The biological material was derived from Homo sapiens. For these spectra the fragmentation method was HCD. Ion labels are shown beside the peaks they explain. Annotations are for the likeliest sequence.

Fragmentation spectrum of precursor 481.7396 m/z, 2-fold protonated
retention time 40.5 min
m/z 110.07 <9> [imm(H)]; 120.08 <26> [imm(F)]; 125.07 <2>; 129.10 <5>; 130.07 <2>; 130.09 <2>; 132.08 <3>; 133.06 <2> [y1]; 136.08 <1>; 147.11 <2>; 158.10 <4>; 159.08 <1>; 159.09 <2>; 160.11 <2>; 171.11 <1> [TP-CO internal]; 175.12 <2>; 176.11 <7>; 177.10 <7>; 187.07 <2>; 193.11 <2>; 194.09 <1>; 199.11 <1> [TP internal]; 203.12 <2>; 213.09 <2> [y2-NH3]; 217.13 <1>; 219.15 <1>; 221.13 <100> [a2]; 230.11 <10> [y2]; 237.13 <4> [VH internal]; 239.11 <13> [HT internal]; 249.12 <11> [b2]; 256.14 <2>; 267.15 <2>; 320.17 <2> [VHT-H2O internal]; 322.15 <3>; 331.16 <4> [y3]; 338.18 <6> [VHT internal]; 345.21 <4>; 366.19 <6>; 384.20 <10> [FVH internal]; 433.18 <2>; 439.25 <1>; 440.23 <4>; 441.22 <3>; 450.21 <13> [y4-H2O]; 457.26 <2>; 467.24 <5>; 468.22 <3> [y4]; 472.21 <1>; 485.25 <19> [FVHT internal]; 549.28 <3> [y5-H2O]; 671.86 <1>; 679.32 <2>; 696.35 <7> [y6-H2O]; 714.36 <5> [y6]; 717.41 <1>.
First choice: TFFVHTPN (prob. 0.98)
Modifications: none
Theoretical neutral mass: 961.4658 Da
Error: -1.2 ppm
Explained intensity: 73%
Protein: 3-phosphoinositide-dependent protein kinase 1 (PDPK1, O15530)
Protein positions: 513-520
Protein's organism: Homo sapiens
Precursor neutral mass: 961.465 Da